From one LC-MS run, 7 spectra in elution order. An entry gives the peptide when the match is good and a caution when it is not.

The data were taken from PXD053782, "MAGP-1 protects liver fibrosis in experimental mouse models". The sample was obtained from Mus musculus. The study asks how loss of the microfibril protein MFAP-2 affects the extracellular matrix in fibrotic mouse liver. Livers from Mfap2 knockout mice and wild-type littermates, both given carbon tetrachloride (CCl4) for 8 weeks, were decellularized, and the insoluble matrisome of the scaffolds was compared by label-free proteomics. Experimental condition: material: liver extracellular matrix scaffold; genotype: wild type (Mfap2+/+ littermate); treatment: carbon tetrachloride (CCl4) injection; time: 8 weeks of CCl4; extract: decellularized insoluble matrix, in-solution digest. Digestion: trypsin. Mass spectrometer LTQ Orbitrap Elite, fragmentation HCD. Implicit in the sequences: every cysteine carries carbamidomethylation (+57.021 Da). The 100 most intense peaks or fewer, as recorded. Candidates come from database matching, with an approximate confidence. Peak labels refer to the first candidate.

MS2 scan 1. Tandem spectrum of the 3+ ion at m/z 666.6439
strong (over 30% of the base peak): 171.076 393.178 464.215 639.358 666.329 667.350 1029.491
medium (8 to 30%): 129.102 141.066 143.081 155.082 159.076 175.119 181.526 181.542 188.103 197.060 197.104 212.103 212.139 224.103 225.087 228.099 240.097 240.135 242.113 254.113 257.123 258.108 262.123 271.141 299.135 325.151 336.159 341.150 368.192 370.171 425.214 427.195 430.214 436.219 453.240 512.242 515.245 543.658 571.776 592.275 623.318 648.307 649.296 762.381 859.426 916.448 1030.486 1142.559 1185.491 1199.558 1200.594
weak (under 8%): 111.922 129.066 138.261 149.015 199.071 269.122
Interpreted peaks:
ion	m/z
y1+ +R	175.119
y7+	762.381
y8+ +P	859.426
y8++	430.214
y9+ +G	916.448
y10+ +P(ox)	1029.491
y10++	515.245
y11+ +P(ox)	1142.559
y11++	571.776
y12+ +G	1199.558
a2+	159.076
GPS-H2O internal	224.103
P(ox)GS-H2O internal	240.097
GPS internal	242.113
GAQ internal	257.123
P(ox)GS internal	258.108
QGP(ox) internal	299.135
AQGP(ox) internal	370.171
y10+ M+1	1030.486
Possible peptides:
* GEP(ox)GSVGAQGP(ox)P(ox)GPSGEEGKR, long shot

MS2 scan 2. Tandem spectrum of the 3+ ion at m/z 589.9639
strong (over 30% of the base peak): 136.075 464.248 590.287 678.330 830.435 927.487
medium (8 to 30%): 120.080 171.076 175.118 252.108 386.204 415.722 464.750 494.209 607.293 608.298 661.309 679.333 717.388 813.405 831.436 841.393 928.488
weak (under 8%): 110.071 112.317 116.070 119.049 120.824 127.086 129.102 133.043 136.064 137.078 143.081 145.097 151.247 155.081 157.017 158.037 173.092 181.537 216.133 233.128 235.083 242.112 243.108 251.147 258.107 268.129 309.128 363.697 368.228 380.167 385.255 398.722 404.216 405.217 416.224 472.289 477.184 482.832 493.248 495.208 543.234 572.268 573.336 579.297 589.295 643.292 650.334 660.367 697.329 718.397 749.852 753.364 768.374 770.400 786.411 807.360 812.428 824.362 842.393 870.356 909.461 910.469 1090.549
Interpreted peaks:
ion	m/z
y1+ +R	175.118
y3+ +PI	385.255
y4+ +S	472.289
y5+ +T	573.336
y6+ +S	660.367
y7+ +G	717.388
y8+ +P(ox)	830.435
y8++	415.722
y9+ +P	927.487
y9++	464.248
y10+ +Y	1090.549
b2+ +NH	252.108
b3+ +G	309.128
b4+ +A	380.167
b5+ +N	494.209
b6+ +L	607.293
b7+ +A	678.330
b8+ +Y	841.393
y3-NH3+	368.228
y8-H2O+	812.428
y8-NH3+	813.405
b2-NH3+	235.083
b5-NH3+	477.184
b7-NH3+	661.309
b8-NH3+	824.362
a6+	579.297
a7+	650.334
P(ox)G-CO internal	143.081
P(ox)G internal	171.076
GAN internal	243.108
P(ox)GS internal	258.107
PP(ox)G internal	268.129
immonium H	110.071
immonium Y	136.075
immonium Y M+1	137.078
y8++ M+1	416.224
y9++ M+1	464.750
b5+ M+1	495.208
b6+ M+1	608.298
b7+ M+1	679.333
y7+ M+1	718.397
y8+ M+1	831.436
b8+ M+1	842.393
y9+ M+1	928.488
Possible peptides:
* NHGANLAYPP(ox)GSTSPIR, very likely
Calculated mass: 1766.8700 Da
Taxon: Mus musculus

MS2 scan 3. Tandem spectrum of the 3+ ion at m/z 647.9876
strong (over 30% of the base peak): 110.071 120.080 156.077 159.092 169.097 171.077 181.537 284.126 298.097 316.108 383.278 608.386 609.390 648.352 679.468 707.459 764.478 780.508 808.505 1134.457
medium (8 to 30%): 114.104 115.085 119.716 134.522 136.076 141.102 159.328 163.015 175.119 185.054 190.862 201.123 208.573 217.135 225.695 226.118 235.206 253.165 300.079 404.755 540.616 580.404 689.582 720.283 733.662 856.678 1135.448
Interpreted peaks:
ion	m/z
y1+ +H	156.077
y2+ +C	316.108
y10+	1134.457
b3+ +LRI	383.278
b5+ +PQ	608.386
b6+ +V	707.459
b7+ +T	808.505
b7++	404.755
y2-H2O+	298.097
b2-NH3+	253.165
a7+	780.508
PAD internal	284.126
immonium H	110.071
immonium Y	136.076
b5+ M+1	609.390
Possible peptides:
* LRIPQVTPADSGEYVCH, very likely
Calculated mass: 1940.9414 Da
Taxon: Mus musculus
Cleavage: one end was not made by the enzyme

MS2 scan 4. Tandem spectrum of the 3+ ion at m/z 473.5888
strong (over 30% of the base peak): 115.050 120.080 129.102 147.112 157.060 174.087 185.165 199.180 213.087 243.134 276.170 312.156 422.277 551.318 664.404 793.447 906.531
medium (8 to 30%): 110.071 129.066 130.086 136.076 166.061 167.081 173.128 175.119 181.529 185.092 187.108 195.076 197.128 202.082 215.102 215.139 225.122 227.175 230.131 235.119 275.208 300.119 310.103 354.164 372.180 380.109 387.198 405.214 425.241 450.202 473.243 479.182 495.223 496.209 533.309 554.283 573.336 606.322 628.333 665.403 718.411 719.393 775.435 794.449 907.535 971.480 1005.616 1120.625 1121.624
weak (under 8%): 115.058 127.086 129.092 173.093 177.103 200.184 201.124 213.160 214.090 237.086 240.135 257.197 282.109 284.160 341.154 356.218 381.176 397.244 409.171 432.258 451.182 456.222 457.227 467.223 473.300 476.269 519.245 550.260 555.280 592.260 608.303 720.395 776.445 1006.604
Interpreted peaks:
ion	m/z
y1+ +K	147.112
y2+ +K	275.208
y3+ +F	422.277
y4+ +E	551.318
y5+ +I	664.404
y6+ +E	793.447
y7+ +L	906.531
y9+ +DV	1120.625
b2+ +NS	202.082
y1-H2O+	129.102
y1-NH3+	130.086
y2-H2O+	257.197
y4-H2O+	533.309
y6-H2O+	775.435
b3-NH3+	282.109
b5-H2O+	495.223
b5-NH3+	496.209
b6-H2O+	608.303
a2+	174.087
SPD internal	300.119
PDV internal	312.156
EIE-H2O internal	354.164
LEI internal	356.218
EIE internal	372.180
EFK internal	405.214
PDVL internal	425.241
DVLE internal	457.227
EIEF internal	519.245
PDVLE internal	554.283
immonium F	120.080
y5+ M+1	665.403
y6-H2O+ M+1	776.445
y6+ M+1	794.449
y7+ M+1	907.535
y9+ M+1	1121.624
Possible peptides:
* NSPDVLEIEFKK, near certain
Calculated mass: 1417.7453 Da
Taxon: Mus musculus
Cleavage: one end was not made by the enzyme

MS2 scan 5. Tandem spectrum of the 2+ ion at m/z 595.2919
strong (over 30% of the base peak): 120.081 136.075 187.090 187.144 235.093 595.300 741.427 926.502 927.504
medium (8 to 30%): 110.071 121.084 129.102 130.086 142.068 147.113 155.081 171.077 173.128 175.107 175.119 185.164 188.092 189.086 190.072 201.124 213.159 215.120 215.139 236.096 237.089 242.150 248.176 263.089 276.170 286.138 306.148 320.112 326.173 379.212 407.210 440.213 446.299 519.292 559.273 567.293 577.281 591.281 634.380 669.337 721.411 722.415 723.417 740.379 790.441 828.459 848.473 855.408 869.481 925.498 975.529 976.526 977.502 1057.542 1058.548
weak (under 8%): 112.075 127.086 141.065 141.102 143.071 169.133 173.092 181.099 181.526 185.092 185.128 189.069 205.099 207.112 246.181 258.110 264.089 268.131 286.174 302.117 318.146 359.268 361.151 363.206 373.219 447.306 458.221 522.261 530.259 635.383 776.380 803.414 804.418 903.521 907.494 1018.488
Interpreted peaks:
ion	m/z
y1+ +K	147.113
y2+ +V	246.181
y3+ +L	359.268
y4+ +S	446.299
y6+ +ST	634.380
y7+ +S	721.411
y9+ +GF	925.498
b2+ +MM	263.089
b3+ +G	320.112
y1-H2O+	129.102
y1-NH3+	130.086
y9-H2O+	907.494
a2+	235.093
immonium F	120.081
immonium F M+1	121.084
a2+ M+1	236.096
b2+ M+1	264.089
y4+ M+1	447.306
y6+ M+1	635.383
y7+ M+1	722.415
y7+ M+2	723.417
y9+ M+1	926.502
y9+ M+2	927.504
Possible peptides:
* MMGFSSTSLVK as its M+2 isotope, very likely
Calculated mass: 1186.5726 Da
Taxon: Mus musculus

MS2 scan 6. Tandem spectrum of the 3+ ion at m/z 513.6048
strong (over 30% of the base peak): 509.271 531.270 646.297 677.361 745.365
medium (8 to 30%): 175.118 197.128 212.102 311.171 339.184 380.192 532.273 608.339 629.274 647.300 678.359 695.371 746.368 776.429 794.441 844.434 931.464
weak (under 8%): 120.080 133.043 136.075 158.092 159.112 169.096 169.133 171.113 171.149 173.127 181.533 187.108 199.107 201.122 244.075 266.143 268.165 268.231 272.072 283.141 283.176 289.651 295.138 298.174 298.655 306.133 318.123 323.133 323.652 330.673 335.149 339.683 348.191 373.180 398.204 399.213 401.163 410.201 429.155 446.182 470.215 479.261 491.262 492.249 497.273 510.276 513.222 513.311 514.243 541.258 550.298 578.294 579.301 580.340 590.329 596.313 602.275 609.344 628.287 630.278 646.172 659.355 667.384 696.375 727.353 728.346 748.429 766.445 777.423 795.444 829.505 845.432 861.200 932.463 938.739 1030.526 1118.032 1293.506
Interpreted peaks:
ion	m/z
y1+ +R	175.118
y2+ +C	335.149
y4+ +LT(-h2o)	531.270
y5+ +D	646.297
y5++	323.652
y6+ +V	745.365
y7+ +V	844.434
y8+ +S	931.464
y9+ +V	1030.526
b2+ +VP	197.128
b3+ +T	298.174
b5+ +PN	509.271
b6+ +V	608.339
b7+ +S	695.371
b8+ +V	794.441
y1-NH3+	158.092
y2-NH3+	318.123
y3-NH3+	401.163
y5-H2O+	628.287
y5-NH3+	629.274
y6-H2O+	727.353
b5-H2O+	491.262
b5-NH3+	492.249
b6-H2O+	590.329
b7-H2O+	677.361
b8-H2O+	776.429
a2+	169.133
a6+	580.340
a8+	766.445
VS-CO internal	159.112
VS-H2O internal	169.096
PT-CO internal	171.113
VS internal	187.108
PT internal	199.107
PN internal	212.102
T(-h2o)C internal	244.075
PNV internal	311.171
PNVS internal	398.204
PTPN internal	410.201
PNVSV internal	497.273
immonium C(cam)	133.043
b5+ M+1	510.276
y4+ M+1	532.273
b6+ M+1	609.344
y5-NH3+ M+1	630.278
y5+ M+1	647.300
b7-H2O+ M+1	678.359
b7+ M+1	696.375
y6+ M+1	746.368
b8+ M+1	795.444
y7+ M+1	845.432
y8+ M+1	932.463
Possible peptides:
* VPTPNVSVVDLT(-h2o)CR, very likely
Calculated mass: 1537.7923 Da

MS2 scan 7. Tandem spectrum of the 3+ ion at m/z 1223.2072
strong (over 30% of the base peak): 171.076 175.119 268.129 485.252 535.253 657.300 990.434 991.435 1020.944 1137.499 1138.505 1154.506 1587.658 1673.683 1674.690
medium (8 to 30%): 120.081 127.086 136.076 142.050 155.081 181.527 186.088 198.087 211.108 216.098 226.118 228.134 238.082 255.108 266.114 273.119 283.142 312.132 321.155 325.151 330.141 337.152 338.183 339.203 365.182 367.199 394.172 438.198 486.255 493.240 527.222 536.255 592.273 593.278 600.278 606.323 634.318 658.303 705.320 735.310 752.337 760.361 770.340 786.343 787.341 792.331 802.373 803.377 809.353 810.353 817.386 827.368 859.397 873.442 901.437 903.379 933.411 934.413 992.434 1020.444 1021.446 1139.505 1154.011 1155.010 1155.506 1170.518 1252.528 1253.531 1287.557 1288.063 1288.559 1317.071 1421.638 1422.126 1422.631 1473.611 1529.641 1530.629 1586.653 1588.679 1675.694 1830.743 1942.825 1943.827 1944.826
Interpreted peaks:
ion	m/z
y1+ +R	175.119
y2+ +Y	338.183
y3+ +F	485.252
y4+ +D	600.278
y5+ +G	657.300
y6+ +E	786.343
y7+ +F	933.411
y8+ +G	990.434
y9+ +F	1137.499
y10+ +D	1252.528
y13+ +GGY	1529.641
y14+ +G	1586.653
y15+ +S	1673.683
y18+ +P(ox)GV	1942.825
y19++ +P	1020.444
y22++ +PP(ox)G	1154.011
y25++ +PP(ox)G	1287.557
b3+ +GSQ	273.119
b4+ +G	330.141
b9+	770.340
b10+ +G	827.368
y2-NH3+	321.155
b3-H2O+	255.108
b4-H2O+	312.132
b6-H2O+	527.222
b9-H2O+	752.337
b10-H2O+	809.353
GP-CO internal	127.086
GP internal	155.081
P(ox)G internal	171.076
QG internal	186.088
SQ-H2O internal	198.087
PP(ox) internal	211.108
SQ internal	216.098
GPA internal	226.118
GPP(ox) internal	268.129
QGP internal	283.142
GPP(ox)G internal	325.151
PP(ox)GP internal	365.182
PP(ox)GV internal	367.199
P(ox)GPP(ox)G internal	438.198
PAGPP(ox)G internal	493.240
PP(ox)GPP(ox)G internal	535.253
immonium F	120.081
immonium Y	136.076
y3+ M+1	486.255
PP(ox)GPP(ox)G internal M+1	536.255
y5+ M+1	658.303
y6+ M+1	787.341
b10-H2O+ M+1	810.353
y7+ M+1	934.413
y8+ M+1	991.435
y8+ M+2	992.434
y9+ M+1	1138.505
y9+ M+2	1139.505
y10+ M+1	1253.531
y25++ M+1	1288.063
y25++ M+2	1288.559
y14+ M+1	1587.658
y15+ M+1	1674.690
y15+ M+2	1675.694
y18+ M+1	1943.827
y18+ M+2	1944.826
Possible peptides:
* GSQGSQGPAGPP(ox)GPP(ox)GPP(ox)GPP(ox)GVSGGGYDFGFEGDFYR, toss-up